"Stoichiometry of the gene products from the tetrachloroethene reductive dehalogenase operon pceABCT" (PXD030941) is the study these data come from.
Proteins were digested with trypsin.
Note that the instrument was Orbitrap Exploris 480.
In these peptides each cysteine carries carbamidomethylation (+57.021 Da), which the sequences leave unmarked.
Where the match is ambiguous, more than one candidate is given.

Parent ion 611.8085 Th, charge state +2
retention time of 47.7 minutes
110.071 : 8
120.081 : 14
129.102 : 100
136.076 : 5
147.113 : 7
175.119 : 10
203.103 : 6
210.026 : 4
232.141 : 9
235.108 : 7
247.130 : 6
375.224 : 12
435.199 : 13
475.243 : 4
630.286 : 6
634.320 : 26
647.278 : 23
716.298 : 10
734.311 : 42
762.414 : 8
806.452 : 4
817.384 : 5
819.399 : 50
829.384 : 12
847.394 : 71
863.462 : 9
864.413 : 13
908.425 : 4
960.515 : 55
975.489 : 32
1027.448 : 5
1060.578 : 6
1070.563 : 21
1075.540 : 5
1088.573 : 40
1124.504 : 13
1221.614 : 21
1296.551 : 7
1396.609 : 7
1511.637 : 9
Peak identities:
120.081 imm(F)
129.102 y1-H2O+
147.113 y1+
235.108 a2+
634.320 y5+
762.414 y6+
863.462 y7+
960.515 y8+
1075.540 y9+
Shortlist:
1) FDPTKPNFEK [very high]
Mods: none | Elemental formula: C57H83N13O17 | Calculated mass: 1221.6030 Da | Bonds covered: 6 of 9 | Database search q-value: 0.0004 | Residues whose order the peaks leave open: P6-E9